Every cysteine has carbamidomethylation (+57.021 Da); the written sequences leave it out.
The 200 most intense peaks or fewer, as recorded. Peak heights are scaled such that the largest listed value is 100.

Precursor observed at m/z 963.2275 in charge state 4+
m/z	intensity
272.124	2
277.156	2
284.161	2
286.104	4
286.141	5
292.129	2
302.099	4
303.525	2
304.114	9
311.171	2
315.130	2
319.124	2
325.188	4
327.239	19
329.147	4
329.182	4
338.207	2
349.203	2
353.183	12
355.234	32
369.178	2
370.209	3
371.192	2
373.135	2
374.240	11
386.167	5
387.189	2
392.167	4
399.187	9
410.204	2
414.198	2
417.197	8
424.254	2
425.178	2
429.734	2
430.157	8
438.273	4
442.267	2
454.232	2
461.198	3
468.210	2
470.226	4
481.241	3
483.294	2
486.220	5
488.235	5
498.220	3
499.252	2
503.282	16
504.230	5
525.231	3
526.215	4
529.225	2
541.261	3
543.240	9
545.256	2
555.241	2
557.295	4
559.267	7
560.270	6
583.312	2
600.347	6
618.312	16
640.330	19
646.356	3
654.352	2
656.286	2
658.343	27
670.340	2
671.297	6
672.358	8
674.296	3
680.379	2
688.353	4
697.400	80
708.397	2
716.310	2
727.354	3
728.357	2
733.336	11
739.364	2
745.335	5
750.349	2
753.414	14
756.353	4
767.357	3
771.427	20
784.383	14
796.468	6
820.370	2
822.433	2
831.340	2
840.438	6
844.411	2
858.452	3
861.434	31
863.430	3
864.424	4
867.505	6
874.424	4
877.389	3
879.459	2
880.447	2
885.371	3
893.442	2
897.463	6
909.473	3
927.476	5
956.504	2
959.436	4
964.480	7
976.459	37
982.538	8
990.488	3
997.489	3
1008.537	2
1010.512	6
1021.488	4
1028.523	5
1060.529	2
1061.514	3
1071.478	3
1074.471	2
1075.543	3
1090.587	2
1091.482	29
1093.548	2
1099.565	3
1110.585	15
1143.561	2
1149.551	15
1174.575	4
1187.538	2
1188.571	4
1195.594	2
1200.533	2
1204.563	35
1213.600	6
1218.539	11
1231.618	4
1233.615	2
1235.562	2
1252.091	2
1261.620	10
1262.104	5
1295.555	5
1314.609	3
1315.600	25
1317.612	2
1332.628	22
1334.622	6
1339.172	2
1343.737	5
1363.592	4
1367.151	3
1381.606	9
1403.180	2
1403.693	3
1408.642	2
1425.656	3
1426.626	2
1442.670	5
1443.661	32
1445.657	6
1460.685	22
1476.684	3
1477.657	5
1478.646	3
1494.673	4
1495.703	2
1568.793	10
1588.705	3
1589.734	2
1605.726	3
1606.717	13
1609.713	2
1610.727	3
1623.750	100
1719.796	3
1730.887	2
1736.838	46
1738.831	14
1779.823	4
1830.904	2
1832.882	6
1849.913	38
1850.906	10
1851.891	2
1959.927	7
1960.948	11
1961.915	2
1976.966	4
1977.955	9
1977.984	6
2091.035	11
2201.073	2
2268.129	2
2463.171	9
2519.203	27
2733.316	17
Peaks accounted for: [(374.240, "y3"), (503.282, "y4"), (618.312, "y5"), (733.336, "y6"), (861.434, "y7"), (976.459, "y8"), (1091.482, "y9"), (1204.563, "y10"), (1332.628, "y11"), (1460.685, "y12"), (1623.750, "y13"), (1736.838, "y14"), (1849.913, "y15"), (1977.984, "y16"), (2091.035, "y17"), (2463.171, "y20"), (2733.316, "y24"), (1367.151, "y24²⁺"), (355.234, "b4"), (442.267, "b5"), (557.295, "b6"), (658.343, "b7"), (771.427, "b8"), (858.452, "b9"), (1231.618, "b14"), (1738.831, "b33²⁺"), (716.310, "y6-NH3"), (844.411, "y7-NH3"), (959.436, "y8-NH3"), (1074.471, "y9-NH3"), (1187.538, "y10-NH3"), (1314.609, "y11-H2O"), (1315.600, "y11-NH3"), (1442.670, "y12-H2O"), (1443.661, "y12-NH3"), (1605.726, "y13-H2O"), (1606.717, "y13-NH3"), (1719.796, "y14-NH3"), (1832.882, "y15-NH3"), (1960.948, "y16-NH3"), (1252.091, "y21-NH3²⁺"), (424.254, "b5-H2O"), (640.330, "b7-H2O"), (753.414, "b8-H2O"), (840.438, "b9-H2O"), (927.476, "b10-H2O"), (1028.523, "b11-H2O"), (1099.565, "b12-H2O"), (1213.600, "b14-H2O"), (327.239, "a4"), (272.124, "int. VGD"), (277.156, "int. LY"), (286.104, "int. SDT-H2O"), (292.129, "int. YQ"), (302.099, "int. GDE"), (304.114, "int. SDT"), (329.147, "int. GVGD"), (353.183, "int. EQL-H2O"), (370.209, "int. QLQ"), (371.192, "int. EQL"), (373.135, "int. DEQ"), (387.189, "int. AISD"), (417.197, "int. ISDT"), (430.157, "int. GDEQ"), (483.294, "int. QLQL"), (486.220, "int. DEQL"), (499.252, "int. EQLQ"), (1850.906, "y15+i")]
Possible identities:
* VAAISDTLSSTAGGVGDEQLQLLYQQLDDKDDEINK | very strong, 99%
Theoretical neutral mass: 3848.8804 Da | Taxon: Schistosoma mansoni

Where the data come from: The origin of the sample is Schistosoma mansoni. Sample conditions: material: esophageal fragment; time: adult, 45 days after mouse infection. Protease used: trypsin.